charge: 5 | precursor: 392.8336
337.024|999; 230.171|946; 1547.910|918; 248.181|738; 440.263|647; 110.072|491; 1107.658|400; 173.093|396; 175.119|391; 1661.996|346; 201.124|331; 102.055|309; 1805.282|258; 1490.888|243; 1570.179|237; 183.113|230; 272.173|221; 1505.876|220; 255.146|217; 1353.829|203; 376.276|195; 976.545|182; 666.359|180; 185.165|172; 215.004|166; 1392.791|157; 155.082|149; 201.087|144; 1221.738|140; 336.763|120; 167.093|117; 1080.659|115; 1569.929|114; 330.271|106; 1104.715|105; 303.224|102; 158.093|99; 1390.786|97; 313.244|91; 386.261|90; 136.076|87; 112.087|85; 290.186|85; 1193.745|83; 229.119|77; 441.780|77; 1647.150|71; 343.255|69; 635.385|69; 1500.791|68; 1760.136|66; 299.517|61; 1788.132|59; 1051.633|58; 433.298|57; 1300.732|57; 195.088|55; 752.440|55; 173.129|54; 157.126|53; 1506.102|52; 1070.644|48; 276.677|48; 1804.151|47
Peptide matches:
- [+229.1629]-AEVLGHK[+229.1629]TPEPAPR: probable
PTMs: a TMT 6/10/11-plex tag on the N-terminus and a TMT 6/10/11-plex tag on K7
Theoretical neutral mass: 1959.1307 Da
Share of listed intensity explained: 29%
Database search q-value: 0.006
Protein: Septin-9 (SEPTIN9, Q9UHD8)
Protein positions: 135-148
Order not shown by the fragments: A1-K7, P9-E10, P11-A12
Peak annotations:
102.055,Imm-E
110.072,Imm-H
112.087,Imm-R-NH3
158.093,y1-NH3
175.119,y1
230.171,intact tag
255.146,y2-NH3
272.173,y2
440.263,y4
666.359,y6
752.440,b10-NH3^2
1193.745,b7
1300.732,y10-H2O

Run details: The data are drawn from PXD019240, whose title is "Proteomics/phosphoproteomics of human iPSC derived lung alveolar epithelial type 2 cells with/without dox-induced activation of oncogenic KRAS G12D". Derived from Homo sapiens. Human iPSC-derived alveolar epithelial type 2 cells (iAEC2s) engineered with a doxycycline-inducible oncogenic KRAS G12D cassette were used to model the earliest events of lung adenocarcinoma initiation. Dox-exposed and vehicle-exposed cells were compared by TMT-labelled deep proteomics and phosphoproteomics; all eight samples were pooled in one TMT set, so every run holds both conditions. Experimental condition: strain: iPSC line with NKX2-1 GFP and SFTPC tdTomato reporters; material: iPSC-derived alveolar epithelial type 2 cells; genotype: doxycycline-inducible KRAS G12D in AAVS1; extract: whole proteome; tmt mix: doxycycline vs vehicle. The protease here was trypsin. Instrument of acquisition: Q Exactive HF-X. These are deconvoluted peaks, so an ion of higher charge, the precursor included, can appear at its 1+ m/z.